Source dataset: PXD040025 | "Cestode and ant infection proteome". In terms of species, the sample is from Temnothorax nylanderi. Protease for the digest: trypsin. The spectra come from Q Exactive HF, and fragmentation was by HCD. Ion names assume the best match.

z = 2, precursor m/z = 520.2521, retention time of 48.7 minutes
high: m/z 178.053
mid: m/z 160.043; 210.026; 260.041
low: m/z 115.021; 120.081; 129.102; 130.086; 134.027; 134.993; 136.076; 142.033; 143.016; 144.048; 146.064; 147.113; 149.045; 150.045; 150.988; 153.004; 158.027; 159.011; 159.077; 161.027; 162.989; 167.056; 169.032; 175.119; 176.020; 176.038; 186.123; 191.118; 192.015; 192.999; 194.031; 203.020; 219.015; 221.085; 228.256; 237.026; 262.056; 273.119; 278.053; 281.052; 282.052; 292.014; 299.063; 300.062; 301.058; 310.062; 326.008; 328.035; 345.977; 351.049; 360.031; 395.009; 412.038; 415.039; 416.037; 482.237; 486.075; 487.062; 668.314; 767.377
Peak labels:
136.076	imm(Y)
159.077	b2
175.119	y1
273.119	b3
482.237	y4
668.314	y5
767.377	y6
Candidate peptides:
1) TGNVWGSYR (90%)
Error: +1.3 ppm | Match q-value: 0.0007 | Precursor neutral mass: 1038.490 Da | Order not shown by the fragments: T1-G2, G6-Y8